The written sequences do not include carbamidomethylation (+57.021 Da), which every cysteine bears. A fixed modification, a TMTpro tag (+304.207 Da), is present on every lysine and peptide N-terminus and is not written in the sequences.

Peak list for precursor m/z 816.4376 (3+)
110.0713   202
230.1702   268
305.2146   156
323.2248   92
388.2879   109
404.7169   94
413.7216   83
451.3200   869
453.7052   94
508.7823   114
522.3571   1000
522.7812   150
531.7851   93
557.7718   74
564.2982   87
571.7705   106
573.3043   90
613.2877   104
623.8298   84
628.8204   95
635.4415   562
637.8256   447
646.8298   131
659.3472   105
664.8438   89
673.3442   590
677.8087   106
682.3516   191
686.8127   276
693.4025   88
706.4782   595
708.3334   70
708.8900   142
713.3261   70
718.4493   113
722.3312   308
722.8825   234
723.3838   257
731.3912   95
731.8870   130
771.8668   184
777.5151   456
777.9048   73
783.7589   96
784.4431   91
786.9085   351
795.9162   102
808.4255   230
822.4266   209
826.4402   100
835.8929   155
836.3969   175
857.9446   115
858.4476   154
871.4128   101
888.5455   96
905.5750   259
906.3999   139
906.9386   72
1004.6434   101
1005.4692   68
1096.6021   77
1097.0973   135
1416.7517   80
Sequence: YRS(ph)DVHTEAVQAALAK
Confidence: confident
Mods: phosphorylation on S3
Precursor mass error: +1.8 ppm
Cleavages seen: 11 of 15
Taxon: Homo sapiens
Observed mass: 2446.291 Da
Order taken from the database: Y1-D4, T7-E8
Ions assigned:
  451.3200 y_1
  522.3571 y_2
  635.4415 y_3
  706.4782 y_4
  777.5151 y_5
  905.5750 y_6
  1004.6434 y_7
  906.3999 b_4
  453.7052 b_4^2+
  1005.4692 b_5
  571.7705 b_6^2+
  686.8127 b_8^2+
  722.3312 b_9^2+
  771.8668 b_10^2+
  835.8929 b_11^2+
  871.4128 b_12^2+
  906.9386 b_13^2+
  888.5455 y_6-17
  693.4025 b_3-98
  808.4255 b_4-98
  404.7169 b_4-98^2+
  522.7812 b_6-98^2+
  573.3043 b_7-98^2+
  613.2877 b_7-18^2+
  637.8256 b_8-98^2+
  677.8087 b_8-18^2+
  673.3442 b_9-98^2+
  713.3261 b_9-18^2+
  722.8825 b_10-98^2+
  786.9085 b_11-98^2+
  822.4266 b_12-98^2+
  857.9446 b_13-98^2+
  110.0713 H immonium
  305.2146 cleaved tag
  723.3838 b_10-98^2+ iso1
  836.3969 b_11^2+ iso1
  858.4476 b_13-98^2+ iso1

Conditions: Biological source: Homo sapiens. Protein cleavage by trypsin. Acquired on Orbitrap Exploris 480 with HCD.